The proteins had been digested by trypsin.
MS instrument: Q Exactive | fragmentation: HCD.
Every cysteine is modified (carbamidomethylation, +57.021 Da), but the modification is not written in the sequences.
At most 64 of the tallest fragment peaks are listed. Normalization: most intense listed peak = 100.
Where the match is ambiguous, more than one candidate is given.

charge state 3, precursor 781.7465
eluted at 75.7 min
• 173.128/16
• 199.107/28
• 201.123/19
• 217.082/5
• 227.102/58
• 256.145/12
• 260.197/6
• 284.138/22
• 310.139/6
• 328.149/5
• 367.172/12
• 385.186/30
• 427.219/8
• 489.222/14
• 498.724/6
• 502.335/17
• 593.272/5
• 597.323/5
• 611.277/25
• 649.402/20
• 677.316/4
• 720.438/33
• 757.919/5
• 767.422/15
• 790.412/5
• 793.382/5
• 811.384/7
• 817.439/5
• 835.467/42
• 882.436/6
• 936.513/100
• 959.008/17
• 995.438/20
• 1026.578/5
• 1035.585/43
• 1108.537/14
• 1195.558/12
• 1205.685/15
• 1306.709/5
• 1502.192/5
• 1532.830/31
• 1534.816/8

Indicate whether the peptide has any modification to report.
Yes, it is modified: a diglycine remnant of ubiquitin on K18.

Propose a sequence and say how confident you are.
LSPEPWTPETGLVTDAFK[GG]LK (confidence 99%)

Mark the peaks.
260.197 [y2 +LK], 502.335 [y3 +K[GG]], 649.402 [y4 +F], 720.438 [y5 +A], 835.467 [y6 +D], 936.513 [y7 +T], 1035.585 [y8 +V], 1205.685 [y10 +GL], 1532.830 [y13 +PET], 817.439 [y14++ +T], 959.008 [y16++ +PW], 201.123 [b2 +LS], 427.219 [b4 +PE], 1195.558 [b11], 757.919 [y13-H2O++], 793.382 [b7-H2O], 173.128 [a2], 199.107 [TP internal], 217.082 [TD internal], 227.102 [PE internal], 256.145 [PW-CO internal], 284.138 [PW internal], 310.139 [TPE-H2O internal], 328.149 [TPE internal], 385.186 [PWT internal], 597.323 [PETGLV internal], 611.277 [PEPWT internal]

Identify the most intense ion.
You are looking at y7 at m/z 936.513, which corresponds to the last 7 residues (TDAFKLK), charge 1+.

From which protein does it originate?
Long-chain-fatty-acid--CoA ligase 4 (Acsl4, Q9QUJ7), residues 673 to 692.

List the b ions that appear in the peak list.
b2, b4 and b11.